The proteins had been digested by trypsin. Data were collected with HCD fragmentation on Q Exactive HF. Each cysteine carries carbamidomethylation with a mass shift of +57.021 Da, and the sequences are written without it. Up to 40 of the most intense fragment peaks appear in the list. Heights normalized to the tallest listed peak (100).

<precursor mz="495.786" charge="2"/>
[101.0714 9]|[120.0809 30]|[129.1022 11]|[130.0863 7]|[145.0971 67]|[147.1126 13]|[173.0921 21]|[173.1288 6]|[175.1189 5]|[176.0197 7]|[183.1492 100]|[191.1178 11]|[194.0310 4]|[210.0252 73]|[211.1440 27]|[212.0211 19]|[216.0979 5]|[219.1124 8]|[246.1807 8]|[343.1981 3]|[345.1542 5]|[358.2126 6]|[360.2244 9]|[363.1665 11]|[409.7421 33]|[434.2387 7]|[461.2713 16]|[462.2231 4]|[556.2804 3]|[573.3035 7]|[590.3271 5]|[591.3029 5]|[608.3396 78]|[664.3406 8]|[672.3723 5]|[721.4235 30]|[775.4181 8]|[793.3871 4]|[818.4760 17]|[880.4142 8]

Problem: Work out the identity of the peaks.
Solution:
y1 +K	147.1126
y2 +V	246.1807
y3 +N	360.2244
y4 +T	461.2713
y5 +F	608.3396
y6 +I	721.4235
y7 +P	818.4760
y7++	409.7421
b2 +TA	173.0921
y1-H2O	129.1022
y1-NH3	130.0863
y3-NH3	343.1981
y5-H2O	590.3271
a2	145.0971
int. PI-CO	183.1492
int. PI	211.1440
int. TN	216.0979
int. FTN-H2O	345.1542
int. PIF	358.2126
int. FTN	363.1665
int. PIFTN	573.3035
int. PIFTNV	672.3723
immonium F	120.0809

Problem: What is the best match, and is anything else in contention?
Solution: TAPIFTNVK (very strong, 99%)

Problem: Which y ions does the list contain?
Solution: y1, y2, y3, y4, y5, y6 and y7.

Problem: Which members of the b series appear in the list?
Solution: b2.